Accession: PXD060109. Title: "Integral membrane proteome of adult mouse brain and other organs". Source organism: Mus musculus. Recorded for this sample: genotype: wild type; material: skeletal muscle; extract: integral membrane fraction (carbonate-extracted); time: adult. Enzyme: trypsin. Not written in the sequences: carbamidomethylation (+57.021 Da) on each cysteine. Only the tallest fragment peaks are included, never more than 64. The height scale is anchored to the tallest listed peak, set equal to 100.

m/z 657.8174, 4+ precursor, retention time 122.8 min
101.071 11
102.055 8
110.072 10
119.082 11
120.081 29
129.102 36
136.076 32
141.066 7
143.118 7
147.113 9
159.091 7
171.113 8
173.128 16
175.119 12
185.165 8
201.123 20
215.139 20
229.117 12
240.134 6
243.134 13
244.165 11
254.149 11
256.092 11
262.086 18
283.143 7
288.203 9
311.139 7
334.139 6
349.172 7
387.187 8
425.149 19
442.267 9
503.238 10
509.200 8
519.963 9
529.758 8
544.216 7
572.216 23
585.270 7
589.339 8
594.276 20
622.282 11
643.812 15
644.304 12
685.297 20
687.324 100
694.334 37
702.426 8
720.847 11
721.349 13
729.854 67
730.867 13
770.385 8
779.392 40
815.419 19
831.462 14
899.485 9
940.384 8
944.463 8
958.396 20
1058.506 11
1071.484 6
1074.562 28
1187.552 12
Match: TCYFIGTDIVATVENEKPSPCAR
Certainty: 99%
Chemical formula: C113H178N30O38S2 | Calculated monoisotopic mass: 2627.2360 Da | Organism: Mus musculus | Order not shown by the fragments: T1-C2, G6-D8, P18-S19, P20-A22
What each peak is: 175.119 -> y1 | 503.238 -> y4 | 687.324 -> y6 | 815.419 -> y7 | 944.463 -> y8 | 1058.506 -> y9 | 529.758 -> y9²⁺ | 1187.552 -> y10 | 594.276 -> y10²⁺ | 643.812 -> y11²⁺ | 694.334 -> y12²⁺ | 729.854 -> y13²⁺ | 779.392 -> y14²⁺ | 262.086 -> b2 | 425.149 -> b3 | 572.216 -> b4 | 685.297 -> b5 | 958.396 -> b8 | 1071.484 -> b9 | 585.270 -> y10-H2O²⁺ | 720.847 -> y13-H2O²⁺ | 770.385 -> y14-H2O²⁺ | 940.384 -> b8-H2O | 143.118 -> IG-CO internal | 171.113 -> IG internal | 173.128 -> TV-CO internal | 201.123 -> TV internal | 229.117 -> DI internal | 283.143 -> YF-CO internal | 311.139 -> YF internal | 387.187 -> IGTD internal | 102.055 -> imm E | 120.081 -> imm F | 136.076 -> imm Y | 721.349 -> y13-H2O²⁺ isotope